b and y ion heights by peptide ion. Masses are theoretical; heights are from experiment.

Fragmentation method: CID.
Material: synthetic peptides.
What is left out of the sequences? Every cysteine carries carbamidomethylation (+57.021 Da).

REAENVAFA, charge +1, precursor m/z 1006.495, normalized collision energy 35
286.151	2	b2
357.188	6	b3
407.229	1	y4
486.231	76	b4
600.274	33	b5
650.314	2	y6
699.342	16	b6
721.352	1	y7
770.379	36	b7
850.394	2	y8
917.448	100	b8

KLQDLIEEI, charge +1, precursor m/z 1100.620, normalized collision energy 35
370.245	4	b3
390.187	1	y3
485.272	18	b4
503.271	1	y4
598.356	15	b5
711.440	55	b6
731.382	1	y6
840.483	44	b7
859.441	4	y7
969.525	100	b8
972.525	3	y8

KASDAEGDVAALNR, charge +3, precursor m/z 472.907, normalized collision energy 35
144.089	1	b3++
175.119	6	y1
200.139	2	b2
237.121	7	b5++
237.145	7	y4++
272.664	30	y5++
287.171	1	b3
289.162	29	y2
301.643	1	b6++
322.198	10	y6++
330.153	1	b7++
379.711	1	y7++
387.667	12	b8++
402.198	69	b4
402.246	69	y3
408.222	3	y8++
437.201	100	b9++
473.235	1	b5
473.283	1	y4
508.238	45	b11++
508.262	45	y10++
544.320	89	y5
564.780	43	b12++
602.278	6	b6
609.291	1	y12++
621.802	2	b13++
643.389	4	y6
644.810	1	y13++
659.299	2	b7
758.416	1	y7
774.326	27	b8
815.437	1	y8
873.395	23	b9
944.432	5	b10
944.480	5	y9
1015.469	2	b11
1015.517	2	y10

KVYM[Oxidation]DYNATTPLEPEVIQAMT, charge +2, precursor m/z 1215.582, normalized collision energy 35
391.234	2	b3
450.202	3	y4
538.269	4	b4
563.286	4	y5
602.271	1	b10++
653.296	5	b5
662.354	3	y6
707.340	4	b12++
791.397	8	y7
816.360	51	b6
820.387	7	b14++
884.909	7	b15++
888.450	74	y8
930.403	10	b7
934.443	7	b16++
990.985	5	b17++
1001.440	18	b8
1017.492	15	y9
1055.014	18	b18++
1090.533	38	b19++
1102.487	31	b9
1130.576	12	y10
1156.053	68	b20++
1203.535	97	b10
1227.629	33	y11
1328.677	27	y12
1413.672	22	b12
1429.724	10	y13
1500.761	5	y14
1542.714	100	b13
1614.804	4	y15
1639.767	2	b14
1768.810	1	b15
1777.868	1	y16
1867.878	4	b16
1892.895	1	y17
1980.962	9	b17

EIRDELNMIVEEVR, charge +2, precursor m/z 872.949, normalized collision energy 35
274.187	8	y2
399.235	2	b3
403.230	5	y3
435.719	1	b7++
495.258	1	y8++
501.240	1	b8++
514.262	7	b4
532.273	3	y4
551.800	1	y9++
557.782	1	b9++
607.316	1	b10++
616.321	1	y10++
631.341	5	y5
643.305	4	b5
736.359	1	b12++
744.425	5	y6
751.885	2	y12++
756.389	1	b6
808.427	100	y13++
875.466	1	y7
989.508	6	y8
1001.472	4	b8
1102.593	12	y9
1114.556	5	b9
1213.625	7	b10
1231.635	10	y10
1342.667	10	b11
1346.662	7	y11
1471.710	16	b12
1502.763	1	y12
1570.778	5	b13

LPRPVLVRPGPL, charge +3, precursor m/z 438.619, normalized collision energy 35
132.102	3	y1
184.126	1	b3++
211.144	3	b2
229.155	7	y2
232.653	1	b4++
270.169	1	y5++
282.187	9	b5++
286.176	1	y3
319.703	8	y6++
338.729	32	b6++
367.245	3	b3
376.245	5	y7++
383.229	46	y4
388.263	12	b7++
464.298	1	b4
466.314	100	b8++
474.305	1	y9++
514.840	1	b9++
539.330	18	y5
543.351	81	b10++
552.356	10	y10++
563.366	25	b5
591.877	23	b11++
600.882	72	y11++
638.398	32	y6
676.450	14	b6
751.482	5	y7
775.519	1	b7
850.551	1	y8

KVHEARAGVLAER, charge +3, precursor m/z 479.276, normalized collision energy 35
175.119	5	y1
183.118	4	b3++
188.103	1	y3++
228.171	3	b2
244.645	1	y4++
247.640	1	b4++
294.179	1	y5++
304.162	1	y2
358.208	1	y7++
361.209	2	b6++
365.230	2	b3
375.199	3	y3
396.727	1	b7++
425.238	2	b8++
436.259	1	y8++
471.778	28	y9++
474.772	1	b9++
488.283	3	y4
494.272	7	b4
531.314	2	b10++
536.299	22	y10++
565.309	1	b5
566.833	3	b11++
587.351	2	y5
604.828	91	y11++
631.354	12	b12++
644.373	2	y6
654.363	100	y12++
715.410	2	y7
721.410	1	b6
792.448	1	b7
849.469	1	b8
948.537	1	b9

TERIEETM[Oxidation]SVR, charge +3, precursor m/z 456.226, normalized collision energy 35
175.119	12	y1
181.113	1	y3++
194.103	1	b3++
231.098	22	b2
250.645	3	b4++
254.631	17	y4++
274.187	14	y2
305.155	62	y5++
315.166	29	b5++
361.219	100	y3
369.676	7	y6++
379.688	48	b6++
387.199	7	b3
430.211	65	b7++
434.197	5	y7++
490.740	4	y8++
500.283	14	b4
503.729	30	b8++
508.255	77	y4
547.245	5	b9++
568.790	65	y9++
596.779	3	b10++
609.302	40	y5
629.325	26	b5
633.311	18	y10++
738.345	20	y6
758.368	36	b6
859.416	11	b7
867.388	1	y7
1006.451	1	b8
1093.483	1	b9

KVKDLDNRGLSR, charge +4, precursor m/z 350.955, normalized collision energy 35
119.427	1	b3+++
175.119	3	y1
178.636	1	b3++
188.121	1	y3++
195.464	1	b5+++
216.632	1	y4++
228.171	5	b2
233.806	1	b6+++
234.805	1	y6+++
236.150	2	b4++
262.151	7	y2
273.147	1	y7+++
292.692	2	b5++
294.682	2	y5++
310.842	8	y8+++
323.854	1	b8+++
350.205	1	b6++
356.266	1	b3
375.235	3	y3
380.556	1	b10+++
391.883	19	y10+++
407.227	1	b7++
409.217	63	y7++
409.567	63	b11+++
424.905	100	y11+++
432.257	8	y4
465.759	38	y8++
471.293	1	b4
485.277	1	b8++
523.273	44	y9++
570.330	1	b10++
584.377	1	b5
587.320	7	y10++
636.855	1	y11++
699.404	1	b6
702.401	1	y6
813.446	1	b7

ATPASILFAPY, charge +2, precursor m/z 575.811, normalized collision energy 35
173.092	1	b2
182.081	1	y1
270.145	1	b3
279.134	11	y2
341.182	1	b4
350.171	19	y3
428.214	3	b5
497.239	9	y4
541.298	70	b6
610.324	100	y5
654.382	8	b7
723.408	5	y6
801.451	19	b8
810.440	2	y7
872.488	10	b9
881.477	1	y8
978.529	1	y9
1079.577	1	y10